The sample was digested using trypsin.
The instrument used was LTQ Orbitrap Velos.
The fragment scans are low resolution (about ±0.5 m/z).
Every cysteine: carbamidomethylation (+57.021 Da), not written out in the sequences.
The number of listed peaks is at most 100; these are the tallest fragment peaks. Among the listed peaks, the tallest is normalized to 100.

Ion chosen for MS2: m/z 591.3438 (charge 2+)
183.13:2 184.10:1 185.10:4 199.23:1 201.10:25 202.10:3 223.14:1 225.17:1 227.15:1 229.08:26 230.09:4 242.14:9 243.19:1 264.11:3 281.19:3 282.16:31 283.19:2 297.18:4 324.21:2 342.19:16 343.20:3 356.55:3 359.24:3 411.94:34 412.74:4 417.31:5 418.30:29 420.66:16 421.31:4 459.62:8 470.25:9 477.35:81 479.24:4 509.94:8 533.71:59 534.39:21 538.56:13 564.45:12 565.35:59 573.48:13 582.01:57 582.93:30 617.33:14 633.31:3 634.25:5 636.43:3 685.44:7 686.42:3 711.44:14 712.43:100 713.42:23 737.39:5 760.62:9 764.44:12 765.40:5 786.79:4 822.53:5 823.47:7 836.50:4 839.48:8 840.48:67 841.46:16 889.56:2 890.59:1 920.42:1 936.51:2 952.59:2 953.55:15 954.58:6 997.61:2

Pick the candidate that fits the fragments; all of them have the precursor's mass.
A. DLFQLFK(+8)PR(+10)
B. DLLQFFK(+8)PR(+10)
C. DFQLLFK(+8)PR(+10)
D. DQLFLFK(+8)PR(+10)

Answer: B
Compare the matched b and y ions: 12 for A, 17 for B, 9 for C and 10 for D.

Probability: 99%
Annotation:
712.43 y5
477.35 y7²⁺
840.48 y6
565.35 y4
533.71 y8²⁺
582.01 p-H2O²⁺
282.16 y2
418.30 y3
229.08 b2
201.10 a2
713.42 y5+i
841.46 y6+i
342.19 b3
420.66 y6²⁺
953.55 y7
617.33 b5
764.44 b6
470.25 b4
823.47 y6-NH3
954.58 y7+i
765.40 b6+i
822.53 y6-H2O
185.10 y1
264.11 y2-H2O
324.21 b3-H2O
997.61 b8